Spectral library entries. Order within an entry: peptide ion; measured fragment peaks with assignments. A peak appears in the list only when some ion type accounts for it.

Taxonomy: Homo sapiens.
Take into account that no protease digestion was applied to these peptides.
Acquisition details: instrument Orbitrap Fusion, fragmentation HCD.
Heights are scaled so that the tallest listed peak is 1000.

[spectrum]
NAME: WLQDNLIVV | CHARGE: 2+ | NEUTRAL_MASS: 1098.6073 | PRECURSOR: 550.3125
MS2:
84.044[87] Q-NH3 immonium
86.096[1000] L/I immonium
118.086[190] y1
159.092[77] W immonium
217.155[459] y2
230.077[46] internal DN
272.177[54] a2
300.171[58] b2
428.230[58] b3
640.274[58] b5-NH3
657.299[78] b5
753.359[117] b6-NH3
770.384[249] b6
866.441[178] b7-NH3
883.467[465] b7
965.512[66] b8-NH3
982.536[95] b8
Est. probability: 0.99